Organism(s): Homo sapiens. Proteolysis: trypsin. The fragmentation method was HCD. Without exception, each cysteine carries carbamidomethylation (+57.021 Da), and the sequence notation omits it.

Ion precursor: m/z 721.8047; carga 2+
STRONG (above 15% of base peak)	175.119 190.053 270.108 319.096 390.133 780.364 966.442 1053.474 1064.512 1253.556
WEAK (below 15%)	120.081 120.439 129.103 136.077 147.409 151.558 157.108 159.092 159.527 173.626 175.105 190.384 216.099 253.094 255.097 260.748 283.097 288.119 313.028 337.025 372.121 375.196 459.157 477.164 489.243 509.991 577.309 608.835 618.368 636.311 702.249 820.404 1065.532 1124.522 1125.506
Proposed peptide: [+42.0106]-M[+15.9949]EASWGSFNAER
Reliability: 0.99
Modified residues: acetylation on the N-terminus and oxidation on M1
Molecular formula: C61H87N17O22S
Error: +1.1 ppm
Bond coverage: 9 of 11
Source protein: Solute carrier family 38 member 6 (SLC38A6, Q8IZM9)
Residues: 1-12
Measured neutral mass: 1441.595 Da
Order taken from the database: G6-S7, A10-E11
Peak assignments:
120.081	imm. F
157.108	y1-18
159.092	imm. W
175.119	y1
190.053	b1
255.097	b2-64
270.108	int(EAS-18)
288.119	int(EAS)
319.096	b2
372.121	b3-18
375.196	y3
390.133	b3
459.157	b4-18
477.164	b4
489.243	y4
636.311	y5
702.249	b6-18
780.364	y7
966.442	y8
1053.474	y9
1124.522	y10
1253.556	y11